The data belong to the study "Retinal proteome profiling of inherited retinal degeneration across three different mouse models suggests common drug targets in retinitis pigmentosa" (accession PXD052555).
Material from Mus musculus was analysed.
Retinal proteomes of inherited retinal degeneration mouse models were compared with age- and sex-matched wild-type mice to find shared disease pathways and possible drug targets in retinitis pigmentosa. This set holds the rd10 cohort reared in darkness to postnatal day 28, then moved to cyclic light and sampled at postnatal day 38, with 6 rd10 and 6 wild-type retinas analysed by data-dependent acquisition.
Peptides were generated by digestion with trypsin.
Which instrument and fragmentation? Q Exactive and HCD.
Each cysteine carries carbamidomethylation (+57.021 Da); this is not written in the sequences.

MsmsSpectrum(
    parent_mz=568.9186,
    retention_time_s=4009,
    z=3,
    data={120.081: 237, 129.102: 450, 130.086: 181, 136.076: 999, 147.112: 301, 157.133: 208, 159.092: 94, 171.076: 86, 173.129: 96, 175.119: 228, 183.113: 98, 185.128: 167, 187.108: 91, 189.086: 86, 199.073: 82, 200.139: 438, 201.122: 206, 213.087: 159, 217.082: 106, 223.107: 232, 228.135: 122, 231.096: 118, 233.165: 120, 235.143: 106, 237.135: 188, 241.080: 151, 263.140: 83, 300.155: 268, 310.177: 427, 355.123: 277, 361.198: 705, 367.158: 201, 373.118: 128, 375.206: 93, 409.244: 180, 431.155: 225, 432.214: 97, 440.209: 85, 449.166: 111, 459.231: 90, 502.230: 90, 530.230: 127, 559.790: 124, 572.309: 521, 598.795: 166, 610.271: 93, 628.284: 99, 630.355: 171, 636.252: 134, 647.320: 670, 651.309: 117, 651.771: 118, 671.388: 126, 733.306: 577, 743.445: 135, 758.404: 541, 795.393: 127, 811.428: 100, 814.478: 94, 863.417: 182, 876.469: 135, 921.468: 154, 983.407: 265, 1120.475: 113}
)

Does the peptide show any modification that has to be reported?
No, none to report.

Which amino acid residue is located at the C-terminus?
Arginine (R).

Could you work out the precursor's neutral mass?
Take the m/z, subtract 1.00728, multiply what remains by 3, and you get 1703.734 Da.

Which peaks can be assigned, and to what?
| m/z | ion |
|---|---|
| 175.119 | y1 +R |
| 361.198 | y2 +W |
| 636.252 | y4 +CD |
| 733.306 | y5 +P |
| 367.158 | y5++ |
| 983.407 | y7 +SY |
| 1120.475 | y8 +H |
| 610.271 | y9++ +V |
| 241.080 | b2-H2O |
| 355.123 | b3-H2O |
| 231.096 | a2 |
| 373.118 | int. PCD |
| 136.076 | imm. Y |
| 159.092 | imm. W |

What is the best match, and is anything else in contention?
{"EENIVHSYPCDWR": 0.99}

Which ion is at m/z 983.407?
m/z 983.407 represents y7, namely the last 7 residues (SYPCDWR), charge 1+.